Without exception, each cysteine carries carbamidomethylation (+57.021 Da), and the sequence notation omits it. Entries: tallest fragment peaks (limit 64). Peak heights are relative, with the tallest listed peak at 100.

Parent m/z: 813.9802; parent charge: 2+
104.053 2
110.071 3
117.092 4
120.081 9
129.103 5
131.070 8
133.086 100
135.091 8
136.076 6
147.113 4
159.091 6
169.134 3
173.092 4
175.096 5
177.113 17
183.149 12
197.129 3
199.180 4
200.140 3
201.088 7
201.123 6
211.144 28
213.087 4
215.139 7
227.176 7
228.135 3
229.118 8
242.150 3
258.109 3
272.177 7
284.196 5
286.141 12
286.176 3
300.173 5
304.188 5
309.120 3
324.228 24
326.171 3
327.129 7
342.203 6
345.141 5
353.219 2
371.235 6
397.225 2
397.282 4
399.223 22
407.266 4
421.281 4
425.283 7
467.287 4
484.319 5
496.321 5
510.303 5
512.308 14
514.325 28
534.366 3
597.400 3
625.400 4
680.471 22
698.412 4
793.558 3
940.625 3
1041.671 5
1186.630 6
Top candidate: ETNLQTFLPPLLLK, 0.80
Neutral mass: 1625.946 Da
Assigned peaks: 120.08 (F immonium) | 129.10 (y1-H2O) | 147.11 (y1) | 213.09 (b2-H2O) | 327.13 (b3-H2O) | 345.14 (b3) | 397.28 (y7++) | 680.47 (y6) | 793.56 (y7) | 940.63 (y8) | 1041.67 (y9)

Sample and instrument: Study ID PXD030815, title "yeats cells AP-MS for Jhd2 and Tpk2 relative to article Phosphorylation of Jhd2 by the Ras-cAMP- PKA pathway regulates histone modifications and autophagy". Organism(s): Saccharomyces cerevisiae. The proteins had been digested by trypsin. Instrument: Q Exactive HF, HCD.